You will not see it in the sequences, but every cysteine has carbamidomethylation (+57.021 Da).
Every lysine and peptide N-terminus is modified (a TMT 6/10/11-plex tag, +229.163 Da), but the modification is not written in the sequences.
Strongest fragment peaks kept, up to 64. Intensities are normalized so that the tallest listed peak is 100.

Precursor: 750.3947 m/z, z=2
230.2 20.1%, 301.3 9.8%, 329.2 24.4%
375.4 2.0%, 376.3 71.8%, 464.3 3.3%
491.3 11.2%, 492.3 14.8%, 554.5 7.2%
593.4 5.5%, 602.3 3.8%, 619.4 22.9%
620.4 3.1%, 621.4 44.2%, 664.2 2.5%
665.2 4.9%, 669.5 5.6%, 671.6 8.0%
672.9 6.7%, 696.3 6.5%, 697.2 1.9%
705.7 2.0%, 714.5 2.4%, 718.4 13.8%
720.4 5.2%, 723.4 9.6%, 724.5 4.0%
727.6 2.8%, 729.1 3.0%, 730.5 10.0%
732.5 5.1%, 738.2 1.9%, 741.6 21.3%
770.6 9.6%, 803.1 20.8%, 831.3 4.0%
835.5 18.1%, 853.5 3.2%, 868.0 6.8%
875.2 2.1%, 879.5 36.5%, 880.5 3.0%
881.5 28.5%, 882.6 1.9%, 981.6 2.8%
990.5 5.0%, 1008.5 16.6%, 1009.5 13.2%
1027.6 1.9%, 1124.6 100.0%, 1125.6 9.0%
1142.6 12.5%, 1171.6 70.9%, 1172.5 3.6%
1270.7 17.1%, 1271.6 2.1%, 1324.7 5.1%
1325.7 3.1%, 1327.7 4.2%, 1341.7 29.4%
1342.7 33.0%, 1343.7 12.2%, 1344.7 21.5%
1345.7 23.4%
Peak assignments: y1 at 376.3, y2 at 491.3, y3 at 619.4, y5 at 879.5, y6 at 1008.5, y7 at 1171.6, b1 at 329.2, b2 at 492.3, b3 at 621.4, b5 at 881.5, b6 at 1009.5, b7 at 1124.6, y3-NH3 at 602.3, y4-H2O at 730.5, y6-H2O at 990.5, a1 at 301.3, a2 at 464.3, a3 at 593.4, a5 at 853.5, a6 at 981.6, p-H2O++ at 741.6, y3 isotope at 620.4, y5 isotope at 880.5, b5 isotope at 882.6, b7 isotope at 1125.6, y7 isotope at 1172.5
Possible peptides:
1. VYEMEQDK: almost certain
Formula: C60[13C]8H108N12[15N]2O21S
Calculated mass: 1498.7743 Da
Intensity explained: 61%
Cleavages seen: 6 of 7
From protein: A-kinase anchor protein 9 (AKAP9, Q99996)
Organism: Homo sapiens
Neutral mass: 1498.775 Da

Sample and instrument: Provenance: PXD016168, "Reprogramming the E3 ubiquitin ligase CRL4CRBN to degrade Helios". Species: Homo sapiens. Conditions of this sample: run type: fraction series; strain: Jurkat; material: cells; health: T-cell acute lymphoblastic leukemia cell line; time: 4 hours; tmt channels: vehicle (DMSO) x3, ALV1 1 µM, ALV2 1 µM; fraction: 24. Proteins were cut into peptides with trypsin. Which instrument and fragmentation? Orbitrap Fusion Lumos and CID. The fragment scans are low resolution (about ±0.5 m/z).